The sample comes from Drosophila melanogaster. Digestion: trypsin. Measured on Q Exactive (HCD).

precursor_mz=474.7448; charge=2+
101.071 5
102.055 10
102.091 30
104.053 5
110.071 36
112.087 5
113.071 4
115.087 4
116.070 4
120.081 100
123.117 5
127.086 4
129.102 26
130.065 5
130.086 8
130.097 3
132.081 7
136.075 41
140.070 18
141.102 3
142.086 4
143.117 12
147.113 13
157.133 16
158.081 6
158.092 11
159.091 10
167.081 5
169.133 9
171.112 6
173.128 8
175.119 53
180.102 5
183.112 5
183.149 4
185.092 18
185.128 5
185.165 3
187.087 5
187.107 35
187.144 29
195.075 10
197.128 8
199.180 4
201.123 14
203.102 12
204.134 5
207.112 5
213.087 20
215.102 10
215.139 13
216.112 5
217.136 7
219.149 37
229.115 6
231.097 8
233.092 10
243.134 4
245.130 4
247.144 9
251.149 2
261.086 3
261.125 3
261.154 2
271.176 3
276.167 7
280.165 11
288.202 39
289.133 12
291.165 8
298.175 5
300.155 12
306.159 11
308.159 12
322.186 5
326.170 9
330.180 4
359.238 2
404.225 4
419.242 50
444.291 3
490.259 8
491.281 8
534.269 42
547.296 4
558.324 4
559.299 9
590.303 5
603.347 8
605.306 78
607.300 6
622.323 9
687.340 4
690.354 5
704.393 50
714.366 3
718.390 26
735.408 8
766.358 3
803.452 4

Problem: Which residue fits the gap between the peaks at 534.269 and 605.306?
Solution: The distance between the peaks is 71.037, which fits the residue mass of alanine (A), 71.037.

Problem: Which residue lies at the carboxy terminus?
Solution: Residue: arginine (R).

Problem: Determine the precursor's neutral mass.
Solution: Evaluating 2 × (m/z − 1.00728) gives 947.475 Da.

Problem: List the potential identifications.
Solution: ETIADIMR
How sure: almost certain, 99%

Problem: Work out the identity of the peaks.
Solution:
- a1, 102.055
- Imm-M, 104.053
- Imm-R-NH3, 112.087
- y1-NH3, 158.092
- y1, 175.119
- a2, 203.102
- b2-H2O, 213.087
- b2, 231.097
- y2-NH3, 289.133
- int(IAD), 300.155
- y2, 306.159
- b3-H2O, 326.170
- y3, 419.242
- y4, 534.269
- y5, 605.306
- y6, 718.390

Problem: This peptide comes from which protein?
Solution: DNA-directed RNA polymerase I subunit RPA1 (RpI1, P91875), residues 1157 to 1164.

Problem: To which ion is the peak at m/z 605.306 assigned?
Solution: The peak at m/z 605.306 is assigned to y5, which represents the last 5 residues (ADIMR), charge 1+.

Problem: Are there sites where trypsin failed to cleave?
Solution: The peptide contains none.

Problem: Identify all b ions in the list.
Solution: b2.